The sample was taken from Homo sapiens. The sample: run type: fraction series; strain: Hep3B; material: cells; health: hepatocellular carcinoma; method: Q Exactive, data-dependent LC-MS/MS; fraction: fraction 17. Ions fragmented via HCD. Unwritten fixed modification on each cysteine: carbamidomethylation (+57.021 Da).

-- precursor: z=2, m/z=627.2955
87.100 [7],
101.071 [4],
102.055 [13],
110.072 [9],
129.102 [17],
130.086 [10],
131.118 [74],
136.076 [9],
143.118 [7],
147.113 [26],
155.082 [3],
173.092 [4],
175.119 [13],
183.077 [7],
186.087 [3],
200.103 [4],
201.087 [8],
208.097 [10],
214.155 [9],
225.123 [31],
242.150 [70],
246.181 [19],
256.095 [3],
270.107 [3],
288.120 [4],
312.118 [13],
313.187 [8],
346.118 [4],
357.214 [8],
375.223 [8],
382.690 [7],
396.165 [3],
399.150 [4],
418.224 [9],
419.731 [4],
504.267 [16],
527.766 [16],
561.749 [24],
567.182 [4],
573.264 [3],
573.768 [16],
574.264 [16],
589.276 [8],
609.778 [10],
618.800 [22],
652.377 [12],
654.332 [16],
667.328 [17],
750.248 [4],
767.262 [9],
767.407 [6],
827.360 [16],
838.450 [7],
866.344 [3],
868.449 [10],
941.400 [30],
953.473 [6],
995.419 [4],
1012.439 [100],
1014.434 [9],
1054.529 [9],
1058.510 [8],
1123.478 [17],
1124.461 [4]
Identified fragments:
147.113,y1
246.181,y2
375.223,y3
504.267,y4
667.328,y5
827.360,y6
941.400,y7
1012.439,y8
242.150,b2
313.187,b3
129.102,y1-H2O
130.086,y1-NH3
357.214,y3-H2O
995.419,y8-NH3
1123.478,y9-NH3
561.749,y9-H2O^2
225.123,b2-NH3
214.155,a2
186.087,int(AN)
200.103,int(QA)
346.118,int(ANC)
567.182,int(NCYE)
101.071,imm Q
102.055,imm E
136.076,imm Y
Sequences that fit: {"LQANCYEEVK": 0.99}
Mods: only the fixed ones; Formula: C53H84N14O19S; Matched intensity: 55%; Bonds covered: 8 of 9; Protein: Cofilin-1 (CFL1, P23528); Species: Homo sapiens; Order not shown by the fragments: L1-Q2